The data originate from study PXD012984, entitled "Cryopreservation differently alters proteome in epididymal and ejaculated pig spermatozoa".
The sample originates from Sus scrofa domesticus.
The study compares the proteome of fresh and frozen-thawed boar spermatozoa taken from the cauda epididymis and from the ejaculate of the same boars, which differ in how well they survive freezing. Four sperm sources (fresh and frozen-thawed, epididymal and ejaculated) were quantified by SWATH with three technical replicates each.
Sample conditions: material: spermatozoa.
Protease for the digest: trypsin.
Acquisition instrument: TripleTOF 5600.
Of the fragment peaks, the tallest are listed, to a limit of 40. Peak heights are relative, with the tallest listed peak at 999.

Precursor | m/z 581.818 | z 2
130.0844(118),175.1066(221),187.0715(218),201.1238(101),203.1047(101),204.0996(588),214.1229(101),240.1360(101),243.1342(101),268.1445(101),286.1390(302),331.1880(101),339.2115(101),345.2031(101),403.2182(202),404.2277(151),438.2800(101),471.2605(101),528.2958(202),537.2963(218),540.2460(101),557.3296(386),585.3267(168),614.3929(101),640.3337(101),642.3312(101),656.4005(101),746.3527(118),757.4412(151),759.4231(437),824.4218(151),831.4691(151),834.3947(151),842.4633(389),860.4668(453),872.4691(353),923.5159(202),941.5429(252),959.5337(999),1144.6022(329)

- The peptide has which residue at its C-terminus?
  That is alanine (A).

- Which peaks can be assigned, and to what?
  b9 at 959.5337 | y2 at 204.0996 | b8 at 860.4668 | b7 at 759.4231 | b8-H2O at 842.4633 | b3-H2O at 286.1390 | b9-H2O at 941.5429 | a2 at 175.1066 | y2-NH3 at 187.0715 | b10++ at 537.2963 | b4 at 403.2182 | b10-H2O++ at 528.2958 | internal TV at 201.1238 | b2 at 203.1047 | b9-H2O++ at 471.2605

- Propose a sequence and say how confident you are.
  1. TTTVKEVTVNA 99%

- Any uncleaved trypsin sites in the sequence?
  Yes, 1: after K5.

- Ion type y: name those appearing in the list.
  y2.

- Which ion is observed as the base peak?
  m/z: 959.5337 | Ion: b9 | Description: the first 9 residues (TTTVKEVTV), charge 1+